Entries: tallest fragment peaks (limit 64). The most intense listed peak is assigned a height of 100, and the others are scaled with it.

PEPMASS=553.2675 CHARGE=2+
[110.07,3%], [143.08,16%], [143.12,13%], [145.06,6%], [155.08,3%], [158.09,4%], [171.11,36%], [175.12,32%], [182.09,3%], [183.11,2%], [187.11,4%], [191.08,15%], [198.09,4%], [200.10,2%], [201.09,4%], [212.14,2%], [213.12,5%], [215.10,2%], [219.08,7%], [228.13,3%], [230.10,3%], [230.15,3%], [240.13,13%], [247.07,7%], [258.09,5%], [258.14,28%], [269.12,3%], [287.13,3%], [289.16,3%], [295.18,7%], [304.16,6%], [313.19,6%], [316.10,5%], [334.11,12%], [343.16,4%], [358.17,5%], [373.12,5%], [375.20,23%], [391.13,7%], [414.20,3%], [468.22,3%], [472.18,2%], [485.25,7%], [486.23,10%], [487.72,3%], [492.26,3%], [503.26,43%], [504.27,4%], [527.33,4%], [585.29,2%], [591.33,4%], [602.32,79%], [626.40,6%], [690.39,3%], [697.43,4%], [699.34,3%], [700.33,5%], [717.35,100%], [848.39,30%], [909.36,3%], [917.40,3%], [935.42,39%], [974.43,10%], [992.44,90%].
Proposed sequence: LGSMDVQAER (near certain)
PTMs: none
Chemical formula: C44H76N14O17S
Theoretical neutral mass: 1104.5234 Da
Precursor mass error: -2.6 ppm
Explained intensity: 86%
Neutral mass: 1104.520 Da
Residues whose order the peaks leave open: none
Explained peaks: 143.12 a2, 145.06 internal GS, 158.09 y1-NH3, 171.11 b2, 175.12 y1, 187.11 internal DV-CO, 191.08 internal SM-CO, 200.10 internal QA, 201.09 internal AE, 215.10 internal DV, 219.08 internal SM, 228.13 internal VQ, 230.15 a3, 240.13 b3-H2O, 247.07 internal MD, 258.14 b3, 287.13 y2-NH3, 304.16 y2, 316.10 internal SMD-H2O, 334.11 internal SMD, 343.16 internal DVQ, 358.17 y3-NH3, 375.20 y3, 391.13 internal GSMD, 414.20 internal DVQA, 485.25 y4-H2O, 486.23 y4-NH3, 487.72 y9-H2O++, 503.26 y4, 585.29 y5-NH3, 602.32 y5, 699.34 y6-H2O, 700.33 y6-NH3, 717.35 y6, 848.39 y7, 917.40 y8-H2O, 935.42 y8, 974.43 y9-H2O, 992.44 y9

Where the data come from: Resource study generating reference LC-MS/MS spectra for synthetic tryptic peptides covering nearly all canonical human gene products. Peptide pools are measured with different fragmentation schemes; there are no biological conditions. Conditions of this sample: run type: standard. Ions fragmented via HCD. Material: synthetic peptides.